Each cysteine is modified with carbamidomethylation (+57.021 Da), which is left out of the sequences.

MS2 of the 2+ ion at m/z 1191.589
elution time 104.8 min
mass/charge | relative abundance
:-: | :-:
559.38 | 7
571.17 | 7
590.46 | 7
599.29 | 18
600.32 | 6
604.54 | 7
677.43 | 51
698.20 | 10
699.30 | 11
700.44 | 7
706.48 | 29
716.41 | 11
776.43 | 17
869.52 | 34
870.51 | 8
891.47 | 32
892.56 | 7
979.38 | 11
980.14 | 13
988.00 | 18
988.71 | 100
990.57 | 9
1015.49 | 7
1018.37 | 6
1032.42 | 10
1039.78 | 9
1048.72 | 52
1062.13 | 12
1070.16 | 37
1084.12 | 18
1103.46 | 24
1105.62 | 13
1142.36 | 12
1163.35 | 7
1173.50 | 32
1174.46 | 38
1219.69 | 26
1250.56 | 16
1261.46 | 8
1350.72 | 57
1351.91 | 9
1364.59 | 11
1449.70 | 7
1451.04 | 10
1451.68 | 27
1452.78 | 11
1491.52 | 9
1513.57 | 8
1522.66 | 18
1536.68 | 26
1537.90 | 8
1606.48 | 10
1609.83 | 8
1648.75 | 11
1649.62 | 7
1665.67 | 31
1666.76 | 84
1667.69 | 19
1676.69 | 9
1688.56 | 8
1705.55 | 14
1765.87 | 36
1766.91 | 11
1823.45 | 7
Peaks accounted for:
| m/z | ion |
|---|---|
| 599.29 | b5-18 |
| 698.20 | b6-18 |
| 699.30 | b6-17 |
| 716.41 | b6 |
| 988.71 | y18(2+) |
| 1018.37 | b10 |
| 1070.16 | y19(2+) |
| 1103.46 | y9 |
| 1250.56 | y10 |
| 1261.46 | b12-18 |
| 1364.59 | y11 |
| 1451.68 | y12 |
| 1452.78 | y12+i |
| 1522.66 | y13 |
| 1609.83 | y14 |
| 1648.75 | y15-18 |
| 1649.62 | y15-18+i |
| 1666.76 | y15 |
| 1667.69 | y15+i |
| 1765.87 | y16 |
| 1766.91 | y16+i |
Possible identities: {"ENYPIVGSASNFDLYFNNAIK[+6.0201]": "99%"}
PTMs: a heavy SILAC label on K21 | Formula: C103[13C]6H158N26O34 | Explained intensity: 40% | Backbone bonds with an ion: 10 of 20 | Precursor neutral mass: 2381.163 Da

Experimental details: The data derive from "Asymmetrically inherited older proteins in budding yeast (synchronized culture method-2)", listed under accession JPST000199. The sample analysed here came from Saccharomyces cerevisiae. Sample details: run type: fraction series; material: mother cells; time: one synchronized cell cycle from virgin G1 cells; fraction: 3. The protease used was trypsin. Tandem mass spectra were obtained on LTQ Orbitrap. MS2 resolution: low (0.5 m/z tolerance).